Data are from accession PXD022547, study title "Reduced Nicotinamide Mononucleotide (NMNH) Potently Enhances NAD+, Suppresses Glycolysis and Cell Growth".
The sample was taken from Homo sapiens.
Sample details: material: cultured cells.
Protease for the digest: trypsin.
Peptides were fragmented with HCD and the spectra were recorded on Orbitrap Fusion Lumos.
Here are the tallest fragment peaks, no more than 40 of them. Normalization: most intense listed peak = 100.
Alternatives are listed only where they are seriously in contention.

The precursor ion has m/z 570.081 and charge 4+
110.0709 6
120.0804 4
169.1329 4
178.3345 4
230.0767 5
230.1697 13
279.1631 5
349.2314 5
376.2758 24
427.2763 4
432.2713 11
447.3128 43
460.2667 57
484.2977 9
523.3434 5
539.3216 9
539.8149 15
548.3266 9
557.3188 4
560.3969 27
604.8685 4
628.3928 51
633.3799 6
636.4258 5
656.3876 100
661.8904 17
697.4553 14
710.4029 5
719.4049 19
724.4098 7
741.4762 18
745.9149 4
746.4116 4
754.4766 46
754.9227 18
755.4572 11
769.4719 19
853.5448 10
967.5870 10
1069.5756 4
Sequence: RFGVPVIADGGIQNVGHIAK(tmt) (99%)
Chemical formula: C100[13C]4H170N29[15N]O27
Calculated mass: 2276.2956 Da
Observed mass: 2276.295 Da
Residues whose order the peaks leave open: R1-V4
Ions assigned: y1 = 376.2758 | y2 = 447.3128 | y3 = 560.3969 | y4 = 697.4553 | y4++ = 349.2314 | y5 = 754.4766 | y6 = 853.5448 | y6++ = 427.2763 | y7 = 967.5870 | y7++ = 484.2977 | y8++ = 548.3266 | y9++ = 604.8685 | y10++ = 633.3799 | y11++ = 661.8904 | y12++ = 719.4049 | y13++ = 754.9227 | b4 = 460.2667 | b5 = 557.3188 | b5++ = 279.1631 | b6 = 656.3876 | b7 = 769.4719 | b11 = 1069.5756 | y8-NH3++ = 539.8149 | y12-H2O++ = 710.4029 | y13-H2O++ = 745.9149 | y13-NH3++ = 746.4116 | a4 = 432.2713 | a6 = 628.3928 | a7 = 741.4762 | internal-DGG = 230.0767 | imm(H) = 110.0709 | imm(F) = 120.0804 | tag ion = 230.1697